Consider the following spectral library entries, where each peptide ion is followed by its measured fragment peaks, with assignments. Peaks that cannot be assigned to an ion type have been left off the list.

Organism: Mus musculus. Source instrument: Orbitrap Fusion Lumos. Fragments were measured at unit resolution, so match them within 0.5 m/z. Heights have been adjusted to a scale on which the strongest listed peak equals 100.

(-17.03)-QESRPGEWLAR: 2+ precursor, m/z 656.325
157.10	33 = y(1)-H2O+,
159.04	38 = imm(W),
175.17	100 = y(1)+,
229.09	32 = y(2)-NH3+,
246.13	25 = y(2)+,
328.07	30 = b(3)+,
414.79	71 = y(7)++,
484.24	43 = b(4)+,
536.44	81 = y(9)++,
545.37	46 = y(4)+,
647.51	24 = p-H2O++,
767.37	70 = b(7)+,
828.41	98 = y(7)+,
829.41	57 = y(7)+ isotope,
936.50	31 = b(8)-NH3+,
953.39	40 = b(8)+,
1038.51	22 = a(9)+,
1066.48	36 = b(9)+,
1109.55	27 = a(10)+
Est. probability: 0.99